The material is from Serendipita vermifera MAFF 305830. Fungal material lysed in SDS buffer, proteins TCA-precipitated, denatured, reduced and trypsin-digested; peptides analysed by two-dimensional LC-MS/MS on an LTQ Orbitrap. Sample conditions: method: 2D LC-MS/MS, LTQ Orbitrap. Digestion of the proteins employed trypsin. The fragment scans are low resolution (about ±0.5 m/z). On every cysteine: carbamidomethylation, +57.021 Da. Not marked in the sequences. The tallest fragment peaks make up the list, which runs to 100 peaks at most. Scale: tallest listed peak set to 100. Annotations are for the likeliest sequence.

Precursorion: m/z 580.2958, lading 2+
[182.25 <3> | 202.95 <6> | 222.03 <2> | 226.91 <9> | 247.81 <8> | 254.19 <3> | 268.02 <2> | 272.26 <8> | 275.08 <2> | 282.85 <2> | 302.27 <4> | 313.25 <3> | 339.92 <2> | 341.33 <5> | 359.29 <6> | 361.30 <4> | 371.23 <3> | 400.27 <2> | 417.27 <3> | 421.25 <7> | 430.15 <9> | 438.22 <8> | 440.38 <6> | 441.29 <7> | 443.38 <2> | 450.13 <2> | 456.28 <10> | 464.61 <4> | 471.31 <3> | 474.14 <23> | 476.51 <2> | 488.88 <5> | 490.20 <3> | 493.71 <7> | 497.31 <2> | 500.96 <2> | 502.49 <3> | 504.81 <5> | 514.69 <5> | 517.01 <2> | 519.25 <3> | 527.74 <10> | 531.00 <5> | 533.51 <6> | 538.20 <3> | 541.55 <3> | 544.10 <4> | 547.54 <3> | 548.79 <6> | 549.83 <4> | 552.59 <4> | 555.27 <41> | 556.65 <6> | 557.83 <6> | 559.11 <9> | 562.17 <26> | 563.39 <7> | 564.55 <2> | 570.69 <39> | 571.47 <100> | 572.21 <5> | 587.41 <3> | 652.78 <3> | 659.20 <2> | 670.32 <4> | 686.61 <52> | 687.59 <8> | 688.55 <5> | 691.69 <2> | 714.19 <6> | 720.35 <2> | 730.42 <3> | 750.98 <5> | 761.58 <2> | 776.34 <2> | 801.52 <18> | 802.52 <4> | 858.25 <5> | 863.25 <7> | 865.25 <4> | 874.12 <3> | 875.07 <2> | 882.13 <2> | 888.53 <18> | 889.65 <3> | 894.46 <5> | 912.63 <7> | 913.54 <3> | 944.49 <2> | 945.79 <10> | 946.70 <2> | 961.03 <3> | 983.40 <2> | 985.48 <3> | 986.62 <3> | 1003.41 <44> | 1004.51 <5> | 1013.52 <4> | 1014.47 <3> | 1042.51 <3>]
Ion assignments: y3 +ITK = 361.30, y5 +PE = 587.41, y6 +V = 686.61, y7 +D = 801.52, y8 +S = 888.53, y9 +D = 1003.41, b3 +GVD = 272.26, b4 +S = 359.29, b5 +D = 474.14, b7 +VP = 670.32, b9 +EI = 912.63, b10 +T = 1013.52, b3-H2O = 254.19, b5-H2O = 456.28, b6-H2O = 555.27, b9-H2O = 894.46, precursor-H2O^2+ = 571.47, y6 iso1 = 687.59, y7 iso1 = 802.52, y8 iso1 = 889.65, b9 iso1 = 913.54, y9 iso1 = 1004.51, b10 iso1 = 1014.47
Proposed sequence: GVDSDVPEITK
Chance of being right: 99%
Elemental formula: C49H82N12O20
Monoisotopic mass: 1158.5768 Da
Explained intensity: 50%
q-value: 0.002
Source protein: Alpha-1,4 glucan phosphorylase (M408DRAFT_15942, A0A0C3BAQ6)
Location: 49-59
Species: Serendipita vermifera